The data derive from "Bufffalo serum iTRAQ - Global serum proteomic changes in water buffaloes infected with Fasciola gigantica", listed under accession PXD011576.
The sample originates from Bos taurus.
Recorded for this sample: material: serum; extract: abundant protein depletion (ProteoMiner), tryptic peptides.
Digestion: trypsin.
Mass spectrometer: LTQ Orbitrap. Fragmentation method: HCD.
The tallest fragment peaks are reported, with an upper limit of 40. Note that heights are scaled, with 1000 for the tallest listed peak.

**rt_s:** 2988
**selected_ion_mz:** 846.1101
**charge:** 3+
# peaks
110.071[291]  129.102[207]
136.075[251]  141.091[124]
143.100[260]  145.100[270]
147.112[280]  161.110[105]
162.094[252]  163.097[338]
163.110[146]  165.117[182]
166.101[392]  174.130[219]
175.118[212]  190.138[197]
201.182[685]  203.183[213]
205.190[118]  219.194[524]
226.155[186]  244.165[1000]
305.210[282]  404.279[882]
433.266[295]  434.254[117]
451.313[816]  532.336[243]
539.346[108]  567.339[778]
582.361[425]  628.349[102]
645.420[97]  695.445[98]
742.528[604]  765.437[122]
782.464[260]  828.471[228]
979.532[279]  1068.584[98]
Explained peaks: 451.31 is y1 | 582.36 is y2 | 695.45 is y3 | 782.46 is y4 | 1068.58 is y7 | 404.28 is b1 | 567.34 is b2 | 765.44 is b4 | 979.53 is b6 | 539.35 is a2 | 136.08 is imm. Y | 305.21 is whole tag
Leading candidate: [+304.2054]-VYPTVN[+0.9840]C[+58.0055]QSLGQTSLMK[+304.2054], 85%; or something unlisted, 15%
Source protein: Thiol proteinase inhibitor (KNG1, A0A140T8C8)